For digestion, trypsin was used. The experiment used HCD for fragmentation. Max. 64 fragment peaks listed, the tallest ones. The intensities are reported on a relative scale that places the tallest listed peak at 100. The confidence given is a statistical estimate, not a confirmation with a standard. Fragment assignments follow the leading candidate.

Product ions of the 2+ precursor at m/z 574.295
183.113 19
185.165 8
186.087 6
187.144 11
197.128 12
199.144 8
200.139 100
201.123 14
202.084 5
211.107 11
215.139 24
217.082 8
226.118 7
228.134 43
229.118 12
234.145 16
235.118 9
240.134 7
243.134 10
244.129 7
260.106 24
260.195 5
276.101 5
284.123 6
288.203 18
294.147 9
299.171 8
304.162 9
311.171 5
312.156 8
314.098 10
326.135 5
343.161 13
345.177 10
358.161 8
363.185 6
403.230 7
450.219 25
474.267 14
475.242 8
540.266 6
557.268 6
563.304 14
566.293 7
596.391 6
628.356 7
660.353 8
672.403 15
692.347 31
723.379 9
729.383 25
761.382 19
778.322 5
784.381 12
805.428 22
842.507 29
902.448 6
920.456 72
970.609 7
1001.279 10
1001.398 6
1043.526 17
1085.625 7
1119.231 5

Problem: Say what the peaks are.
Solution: 234.145 -> y2, 363.185 -> y3, 450.219 -> y4, 563.304 -> y5, 692.347 -> y6, 805.428 -> y7, 920.456 -> y8, 228.134 -> b2, 343.161 -> b3, 345.177 -> y3-H2O, 902.448 -> y8-H2O, 211.107 -> b2-NH3, 326.135 -> b3-NH3, 200.139 -> a2, 183.113 -> internal LS-H2O, 201.123 -> internal LS, 215.139 -> internal IE-CO, 217.082 -> internal SE, 229.118 -> internal LD, 243.134 -> internal IE, 358.161 -> internal DIE

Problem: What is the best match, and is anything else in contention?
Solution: NLDIELSESK
Probability: 0.99

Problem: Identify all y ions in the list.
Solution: y2, y3, y4, y5, y6, y7 and y8.

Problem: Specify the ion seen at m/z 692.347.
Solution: The peak at m/z 692.347 is assigned to y6, which represents the last 6 residues (ELSESK), charge 1+.